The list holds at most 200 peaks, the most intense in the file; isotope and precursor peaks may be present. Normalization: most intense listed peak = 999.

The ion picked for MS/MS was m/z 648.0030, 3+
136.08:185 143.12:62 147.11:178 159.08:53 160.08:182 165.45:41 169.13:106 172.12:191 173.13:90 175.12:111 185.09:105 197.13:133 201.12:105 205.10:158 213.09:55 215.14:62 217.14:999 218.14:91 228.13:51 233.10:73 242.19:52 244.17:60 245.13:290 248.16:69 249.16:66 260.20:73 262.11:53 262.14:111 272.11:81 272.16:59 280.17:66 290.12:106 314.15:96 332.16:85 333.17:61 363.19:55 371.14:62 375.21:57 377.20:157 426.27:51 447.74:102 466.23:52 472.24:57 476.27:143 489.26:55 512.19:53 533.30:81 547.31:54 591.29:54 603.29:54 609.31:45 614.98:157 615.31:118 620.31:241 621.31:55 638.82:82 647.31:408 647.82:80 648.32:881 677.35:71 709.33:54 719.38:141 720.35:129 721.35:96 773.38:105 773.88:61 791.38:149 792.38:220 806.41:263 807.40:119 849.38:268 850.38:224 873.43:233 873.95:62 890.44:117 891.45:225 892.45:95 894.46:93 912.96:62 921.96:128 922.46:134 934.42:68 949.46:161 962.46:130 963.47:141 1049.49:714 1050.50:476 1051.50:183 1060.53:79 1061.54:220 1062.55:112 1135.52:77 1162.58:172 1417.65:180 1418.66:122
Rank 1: VPSIKPNAGEE(+14.02)SVMNLDK (0.85) or VPSIKPNAGE(+14.02)ESVMNLDK (0.05)
Same sequence; the site is what is uncertain.
PTMs: methylation on E11 | Elemental formula: C83H140N22O29S | Theoretical neutral mass: 1940.9877 Da | Explained intensity: 26% | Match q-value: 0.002 | Organism: Bos taurus
Peak identities, assuming the first:
m/z 147.11: y1 +K
m/z 262.14: y2 +D
m/z 489.26: y4 +NL
m/z 245.13: y4^2
m/z 620.31: y5 +M
m/z 719.38: y6 +V
m/z 806.41: y7 +S
m/z 949.46: y8 +E(+14.02)
m/z 1135.52: y10 +GE
m/z 1417.65: y13 +PNA
m/z 709.33: y13^2
m/z 773.38: y14^2 +K
m/z 873.43: y16^2 +SI
m/z 921.96: y17^2 +P
m/z 614.98: y17^3
m/z 197.13: b2 +VP
m/z 472.24: y4-17
m/z 466.23: y8-18^2
m/z 912.96: y17-18^2
m/z 169.13: a2
m/z 426.27: internal PSIK
m/z 615.31: y17^3 iso1
m/z 621.31: y5 iso1
m/z 773.88: y14^2 iso1
m/z 807.40: y7 iso1
m/z 922.46: y17^2 iso1
m/z 1418.66: y13 iso1

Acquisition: Sample origin: Bos taurus. Conditions of this sample: strain: German Holstein; material: kidney cortex and medulla; medium: total mixed ration, 15% crude protein. The proteins had been digested by trypsin. Instrument = Q Exactive HF.